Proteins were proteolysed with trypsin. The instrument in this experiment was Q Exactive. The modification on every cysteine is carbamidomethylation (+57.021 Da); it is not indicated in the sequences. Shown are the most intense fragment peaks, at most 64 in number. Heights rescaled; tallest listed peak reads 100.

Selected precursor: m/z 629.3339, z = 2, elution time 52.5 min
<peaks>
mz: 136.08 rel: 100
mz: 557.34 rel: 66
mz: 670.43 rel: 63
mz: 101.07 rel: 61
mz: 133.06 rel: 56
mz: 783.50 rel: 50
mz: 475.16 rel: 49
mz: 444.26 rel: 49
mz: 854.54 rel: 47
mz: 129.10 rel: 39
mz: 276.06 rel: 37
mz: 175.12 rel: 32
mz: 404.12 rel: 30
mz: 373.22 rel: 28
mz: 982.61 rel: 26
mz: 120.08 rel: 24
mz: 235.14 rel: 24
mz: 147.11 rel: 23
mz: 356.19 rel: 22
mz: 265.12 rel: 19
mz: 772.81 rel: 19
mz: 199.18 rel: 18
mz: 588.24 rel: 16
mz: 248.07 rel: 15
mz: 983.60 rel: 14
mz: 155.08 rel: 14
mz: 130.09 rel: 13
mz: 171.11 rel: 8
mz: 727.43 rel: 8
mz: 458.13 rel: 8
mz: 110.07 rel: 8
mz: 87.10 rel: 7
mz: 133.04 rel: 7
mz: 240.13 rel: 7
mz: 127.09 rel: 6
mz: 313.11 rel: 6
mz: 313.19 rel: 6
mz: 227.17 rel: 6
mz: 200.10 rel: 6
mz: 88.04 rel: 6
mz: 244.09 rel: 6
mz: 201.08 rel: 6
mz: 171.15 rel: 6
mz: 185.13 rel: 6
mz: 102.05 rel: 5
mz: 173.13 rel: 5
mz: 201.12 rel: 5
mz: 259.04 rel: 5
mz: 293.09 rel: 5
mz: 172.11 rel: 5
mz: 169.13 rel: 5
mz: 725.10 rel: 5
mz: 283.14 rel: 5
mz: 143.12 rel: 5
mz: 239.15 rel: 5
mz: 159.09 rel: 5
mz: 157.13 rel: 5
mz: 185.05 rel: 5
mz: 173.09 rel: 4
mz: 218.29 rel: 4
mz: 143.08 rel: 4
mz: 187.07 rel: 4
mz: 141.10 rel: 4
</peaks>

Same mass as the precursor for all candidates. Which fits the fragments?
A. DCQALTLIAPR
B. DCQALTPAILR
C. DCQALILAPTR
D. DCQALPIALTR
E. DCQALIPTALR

C

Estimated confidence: 0.99
Ions assigned:
175.12 y1
373.22 y3
444.26 y4
557.34 y5
670.43 y6
783.50 y7
854.54 y8
982.61 y9
276.06 b2
404.12 b3
475.16 b4
588.24 b5
356.19 y3-NH3
458.13 b4-NH3
88.04 a1
248.07 a2
157.13 internal AL-CO
172.11 internal QA-CO
185.13 internal AL
199.18 internal LI-CO
200.10 internal QA
227.17 internal LI
313.19 internal QAL
101.07 immonium Q
133.04 immonium C(cam)